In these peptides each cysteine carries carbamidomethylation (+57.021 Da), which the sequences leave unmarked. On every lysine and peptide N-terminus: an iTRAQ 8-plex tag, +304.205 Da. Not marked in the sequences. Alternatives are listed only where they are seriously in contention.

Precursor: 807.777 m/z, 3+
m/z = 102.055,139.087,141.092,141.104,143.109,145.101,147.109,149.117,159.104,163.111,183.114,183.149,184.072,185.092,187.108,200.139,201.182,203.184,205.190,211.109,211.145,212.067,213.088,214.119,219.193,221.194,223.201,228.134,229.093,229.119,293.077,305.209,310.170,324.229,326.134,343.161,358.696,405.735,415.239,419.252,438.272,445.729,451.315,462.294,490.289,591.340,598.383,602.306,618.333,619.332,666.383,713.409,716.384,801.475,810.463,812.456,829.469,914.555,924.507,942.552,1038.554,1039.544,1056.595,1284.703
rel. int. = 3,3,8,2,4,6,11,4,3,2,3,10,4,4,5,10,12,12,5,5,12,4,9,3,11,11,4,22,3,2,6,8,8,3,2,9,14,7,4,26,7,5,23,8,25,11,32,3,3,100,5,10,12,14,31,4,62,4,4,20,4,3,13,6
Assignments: {"y1 +K": 451.315, "y2 +F": 598.383, "y3 +D": 713.409, "y4 +P": 810.463, "y4²⁺": 405.735, "y5 +N": 924.507, "y6 +N": 1038.554, "b1 +N": 419.252, "b2 +A": 490.289, "b3 +E": 619.332, "b4 +P": 716.384, "b5 +L": 829.469, "b6 +I": 942.552, "b7 +N": 1056.595, "b9 +LD": 1284.703, "b3-NH3": 602.306, "a2": 462.294, "a3": 591.340, "a5": 801.475, "a6": 914.555, "internal PL-CO": 183.149, "internal PD-CO": 185.092, "internal IN-CO": 200.139, "internal PL": 211.145, "internal PD": 213.088, "internal VN": 214.119, "internal IN": 228.134, "internal NN": 229.093, "internal LD": 229.119, "internal PLI": 324.229, "internal NLD": 343.161, "internal PLIN": 438.272, "internal PLINLD": 666.383, "immonium E": 102.055, "intact tag": 305.209}
Best candidate: NAEPLINLDVNNPDFK (prob. 99%)
Intensity explained: 76%
Bond coverage: 14 of 15
From protein: RNA transcription, translation and transport factor protein (RTRAF, A0A452F5I1)
Protein positions: 117-132
Taxon: Capra hircus
Observed mass: 2420.309 Da
Order taken from the database: L8-D9

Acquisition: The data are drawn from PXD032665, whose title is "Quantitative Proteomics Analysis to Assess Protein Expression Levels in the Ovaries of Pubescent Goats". The material is from Capra hircus. Sample details: strain: Anhui white goat; material: ovary; itraq mix: prepubertal and pubertal ovaries. Proteolytic enzyme: trypsin. Mass spectrometer used: Q Exactive HF.